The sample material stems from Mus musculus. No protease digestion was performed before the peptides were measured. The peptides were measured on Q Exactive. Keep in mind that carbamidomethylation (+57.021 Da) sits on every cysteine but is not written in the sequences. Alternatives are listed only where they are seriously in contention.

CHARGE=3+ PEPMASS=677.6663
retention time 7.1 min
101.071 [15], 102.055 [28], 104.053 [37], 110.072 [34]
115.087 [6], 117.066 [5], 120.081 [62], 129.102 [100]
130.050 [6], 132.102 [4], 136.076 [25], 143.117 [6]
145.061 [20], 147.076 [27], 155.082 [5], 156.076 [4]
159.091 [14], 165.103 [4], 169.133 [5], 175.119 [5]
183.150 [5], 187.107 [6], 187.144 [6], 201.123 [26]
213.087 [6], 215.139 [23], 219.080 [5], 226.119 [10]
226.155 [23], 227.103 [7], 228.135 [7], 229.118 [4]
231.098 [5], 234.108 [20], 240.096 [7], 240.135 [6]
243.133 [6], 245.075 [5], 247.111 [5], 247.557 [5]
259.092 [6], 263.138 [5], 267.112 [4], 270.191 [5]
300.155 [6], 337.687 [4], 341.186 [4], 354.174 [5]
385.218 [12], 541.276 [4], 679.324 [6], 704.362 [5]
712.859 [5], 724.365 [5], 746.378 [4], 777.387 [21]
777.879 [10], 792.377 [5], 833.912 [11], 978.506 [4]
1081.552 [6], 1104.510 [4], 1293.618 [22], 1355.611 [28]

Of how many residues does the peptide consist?
Its length is 19 residues.

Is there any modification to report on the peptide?
No modifications to list.

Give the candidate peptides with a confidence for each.
- IRDPNQGGKDITEEIMSGA [very strong]

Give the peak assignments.
104.053 imm M
102.055 imm E
147.076 y2
777.387 b14++
234.108 y3
101.071 imm Q
385.218 b3
833.912 b15++
1081.552 b10
712.859 b13++
724.365 b6
270.191 b2
354.174 b6-NH3++
541.276 b10++

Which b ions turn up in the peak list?
b2, b3, b6, b10, b13, b14 and b15.

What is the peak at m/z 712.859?
The ion observed at m/z 712.859 is b13++. It represents the first 13 residues (IRDPNQGGKDITE), charge 2+.

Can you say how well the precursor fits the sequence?
m/z calculated: 677.6652. Resulting error: +1.6 ppm.

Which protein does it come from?
Eukaryotic translation initiation factor 4 gamma 1 (Eif4g1, Q6NZJ6), residues 189 to 207.